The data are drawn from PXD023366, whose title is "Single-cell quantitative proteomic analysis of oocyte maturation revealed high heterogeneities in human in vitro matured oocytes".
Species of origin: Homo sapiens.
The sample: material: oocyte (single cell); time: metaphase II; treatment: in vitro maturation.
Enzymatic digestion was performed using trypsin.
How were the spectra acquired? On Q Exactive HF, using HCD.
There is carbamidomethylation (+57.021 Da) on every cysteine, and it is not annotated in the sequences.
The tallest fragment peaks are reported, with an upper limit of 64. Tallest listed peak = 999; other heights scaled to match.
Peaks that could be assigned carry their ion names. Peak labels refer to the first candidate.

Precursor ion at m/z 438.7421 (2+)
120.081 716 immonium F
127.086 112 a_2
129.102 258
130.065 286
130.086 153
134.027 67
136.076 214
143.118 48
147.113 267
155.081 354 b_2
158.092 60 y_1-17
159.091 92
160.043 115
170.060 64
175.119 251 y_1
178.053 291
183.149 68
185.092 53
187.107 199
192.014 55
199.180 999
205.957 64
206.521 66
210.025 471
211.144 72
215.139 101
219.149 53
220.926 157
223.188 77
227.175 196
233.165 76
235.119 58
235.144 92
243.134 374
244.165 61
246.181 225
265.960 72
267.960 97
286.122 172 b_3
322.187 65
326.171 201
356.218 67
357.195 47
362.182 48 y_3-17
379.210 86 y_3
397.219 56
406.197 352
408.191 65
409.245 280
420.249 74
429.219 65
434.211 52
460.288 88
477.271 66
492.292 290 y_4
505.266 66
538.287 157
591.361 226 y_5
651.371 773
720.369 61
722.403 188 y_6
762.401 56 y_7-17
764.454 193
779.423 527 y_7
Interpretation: PGMVLFGR
Estimated confidence: 99%
PTMs: none
Source protein: Diacylglycerol lipase-beta (DAGLB, Q8NCG7)
Protein positions: 2-9
Observed mass: 875.470 Da